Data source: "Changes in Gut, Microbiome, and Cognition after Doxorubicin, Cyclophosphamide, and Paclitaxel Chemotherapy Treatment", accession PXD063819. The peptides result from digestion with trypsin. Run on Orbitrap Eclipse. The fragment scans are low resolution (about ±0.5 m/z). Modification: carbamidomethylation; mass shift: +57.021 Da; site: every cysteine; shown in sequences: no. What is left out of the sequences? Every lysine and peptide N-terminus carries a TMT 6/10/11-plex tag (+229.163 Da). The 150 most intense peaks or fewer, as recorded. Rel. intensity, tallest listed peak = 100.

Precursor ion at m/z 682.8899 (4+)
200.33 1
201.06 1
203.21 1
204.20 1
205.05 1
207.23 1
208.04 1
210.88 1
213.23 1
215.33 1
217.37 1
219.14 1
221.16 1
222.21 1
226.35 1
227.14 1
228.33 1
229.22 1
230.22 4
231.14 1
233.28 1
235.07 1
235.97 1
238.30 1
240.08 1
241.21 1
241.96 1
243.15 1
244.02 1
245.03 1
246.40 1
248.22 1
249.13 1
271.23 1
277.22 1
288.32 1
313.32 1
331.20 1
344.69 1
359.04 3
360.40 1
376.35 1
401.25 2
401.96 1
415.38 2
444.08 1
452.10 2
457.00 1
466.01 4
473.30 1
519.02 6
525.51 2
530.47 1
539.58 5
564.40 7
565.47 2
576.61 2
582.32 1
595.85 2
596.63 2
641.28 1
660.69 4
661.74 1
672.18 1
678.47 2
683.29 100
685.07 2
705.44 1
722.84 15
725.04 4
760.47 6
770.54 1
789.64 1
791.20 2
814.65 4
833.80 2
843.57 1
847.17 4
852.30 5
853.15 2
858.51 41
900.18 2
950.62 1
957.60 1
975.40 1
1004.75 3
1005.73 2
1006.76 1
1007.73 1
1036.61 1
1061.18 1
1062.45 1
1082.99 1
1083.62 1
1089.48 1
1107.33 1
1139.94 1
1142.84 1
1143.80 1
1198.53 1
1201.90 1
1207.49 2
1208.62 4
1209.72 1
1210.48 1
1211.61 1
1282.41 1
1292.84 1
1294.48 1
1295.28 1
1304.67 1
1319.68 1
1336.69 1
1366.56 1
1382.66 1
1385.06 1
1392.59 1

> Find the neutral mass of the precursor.
(m/z − 1.00728) × 4 = 2727.530 Da.

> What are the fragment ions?
271.23 -> y2-NH3; 415.38 -> b3(2+); 466.01 -> b4(2+); 519.02 -> y6(2+); 539.58 -> b5(2+); 564.40 -> y4; 565.47 -> y4 13C; 576.61 -> y7(2+); 595.85 -> b6(2+); 660.69 -> b7(2+); 705.44 -> y9(2+); 722.84 -> b12(3+); 725.04 -> b8(2+); 760.47 -> b13(3+); 789.64 -> b9(2+); 814.65 -> b14(3+); 847.17 -> b10(2+); 852.30 -> b15(3+); 900.18 -> y12(2+); 950.62 -> y13(2+)

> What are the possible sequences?
EKLTFLEEEDKDLYIR (99%)